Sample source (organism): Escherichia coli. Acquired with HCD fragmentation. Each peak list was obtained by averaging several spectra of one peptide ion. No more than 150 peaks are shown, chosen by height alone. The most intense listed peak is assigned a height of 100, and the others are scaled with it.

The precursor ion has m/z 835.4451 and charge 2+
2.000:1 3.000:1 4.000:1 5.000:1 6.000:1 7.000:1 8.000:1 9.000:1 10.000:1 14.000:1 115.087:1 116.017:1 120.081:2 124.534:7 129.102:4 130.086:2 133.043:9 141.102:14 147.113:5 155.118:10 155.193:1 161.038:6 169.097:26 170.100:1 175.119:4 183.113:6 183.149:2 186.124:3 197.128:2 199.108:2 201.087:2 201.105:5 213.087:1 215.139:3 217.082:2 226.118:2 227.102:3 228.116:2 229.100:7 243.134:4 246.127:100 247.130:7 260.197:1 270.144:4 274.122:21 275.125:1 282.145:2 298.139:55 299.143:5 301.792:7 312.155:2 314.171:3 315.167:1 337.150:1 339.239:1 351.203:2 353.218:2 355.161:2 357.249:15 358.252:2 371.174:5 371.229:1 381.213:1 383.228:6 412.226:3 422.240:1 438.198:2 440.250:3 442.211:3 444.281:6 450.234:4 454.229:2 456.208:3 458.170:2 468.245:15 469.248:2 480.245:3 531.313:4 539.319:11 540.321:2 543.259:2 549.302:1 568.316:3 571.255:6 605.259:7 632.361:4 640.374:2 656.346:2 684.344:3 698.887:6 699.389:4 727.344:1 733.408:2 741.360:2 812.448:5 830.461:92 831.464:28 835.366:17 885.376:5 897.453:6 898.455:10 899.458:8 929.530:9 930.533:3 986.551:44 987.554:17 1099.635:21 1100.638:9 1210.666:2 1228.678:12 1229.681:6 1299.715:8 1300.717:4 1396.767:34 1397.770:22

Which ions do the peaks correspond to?
147.113 y1+ | 260.197 y2+ | 357.249 y3+ | 444.281 y4+ | 531.313 y5+ | 632.361 y6+ | 733.408 y7+ | 830.461 y8+ | 929.530 y9+ | 986.551 y10+ | 1099.635 y11+ | 1228.678 y12+ | 1299.715 y13+ | 1396.767 y14+ | 698.887 y14++ | 274.122 b2+ | 371.174 b3+ | 442.211 b4+ | 571.255 b5+ | 684.344 b6+ | 741.360 b7+ | 129.102 y1-H2O+ | 130.086 y1-NH3+ | 339.239 y3-H2O+ | 812.448 y8-H2O+ | 1210.666 y12-H2O+ | 133.043 a1+ | 246.127 a2+ | 543.259 a5+ | 656.346 a6+ | 141.102 internal PA-CO | 169.097 internal PA | 197.128 internal VP | 199.108 internal PT | 201.087 internal AE | 215.139 internal EL-CO | 243.134 internal EL | 298.139 internal PAE | 314.171 internal AEL | 468.245 internal PAELG | 170.100 internal PA 13C | 247.130 a2+ 13C | 275.125 b2+ 13C | 299.143 internal PAE 13C | 358.252 y3+ 13C | 469.248 internal PAELG 13C | 699.389 y14++ 13C | 831.464 y8+ 13C | 930.533 y9+ 13C | 987.554 y10+ 13C | 1100.638 y11+ 13C | 1229.681 y12+ 13C | 1300.717 y13+ 13C | 1397.770 y14+ 13C

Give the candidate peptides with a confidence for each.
{"C[+57.0215]LPAELGVPTTSSPLK": 0.99}

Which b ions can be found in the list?
b2, b3, b4, b5, b6 and b7.

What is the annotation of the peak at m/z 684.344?
m/z 684.344 is b6+: the first 6 residues (CLPAEL), charge 1+.